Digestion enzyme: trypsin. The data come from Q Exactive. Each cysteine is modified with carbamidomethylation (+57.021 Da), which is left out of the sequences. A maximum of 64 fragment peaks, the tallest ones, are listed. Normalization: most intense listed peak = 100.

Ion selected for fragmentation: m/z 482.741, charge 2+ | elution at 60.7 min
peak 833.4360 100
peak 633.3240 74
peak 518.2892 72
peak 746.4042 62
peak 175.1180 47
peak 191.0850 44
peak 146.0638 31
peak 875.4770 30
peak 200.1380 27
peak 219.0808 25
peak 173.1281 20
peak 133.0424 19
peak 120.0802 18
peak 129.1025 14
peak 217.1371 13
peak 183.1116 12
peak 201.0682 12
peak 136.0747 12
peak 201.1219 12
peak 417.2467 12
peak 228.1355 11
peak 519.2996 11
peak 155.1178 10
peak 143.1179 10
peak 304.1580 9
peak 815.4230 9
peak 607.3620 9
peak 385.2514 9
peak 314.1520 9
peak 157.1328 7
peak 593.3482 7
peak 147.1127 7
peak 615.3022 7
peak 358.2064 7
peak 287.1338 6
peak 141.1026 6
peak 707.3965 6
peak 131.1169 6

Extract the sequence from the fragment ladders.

The 2+ precursor at m/z 482.741 corresponds to a neutral mass of 963.467 Da.

y ladder as read from the C-terminus, with water plus a proton (19.018) as the base:
y1 175.1180: +156.1002 = R
y2 304.1580: +129.0400 = E
y3 417.2467: +113.0887 = L/I
y4 518.2892: +101.0425 = T
y5 633.3240: +115.0348 = D
y6 746.4042: +113.0802 = L/I
y7 833.4360: +87.0318 = S
Interval from the last y ion to the full peptide (MH+): 131.04 = M

Assigned peptide MSLDTIER, theoretical mass 963.470 Da. The ladders do not distinguish L from I.

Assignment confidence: 99%
Peak labels: 175.1180 -> y1 +R; 304.1580 -> y2 +E; 417.2467 -> y3 +I; 518.2892 -> y4 +T; 633.3240 -> y5 +D; 746.4042 -> y6 +L; 833.4360 -> y7 +S; 219.0808 -> b2 +MS; 287.1338 -> y2-NH3; 615.3022 -> y5-H2O; 815.4230 -> y7-H2O; 201.0682 -> b2-H2O; 314.1520 -> b3-H2O; 191.0850 -> a2; 173.1281 -> int. SL-CO; 183.1116 -> int. SL-H2O; 201.1219 -> int. SL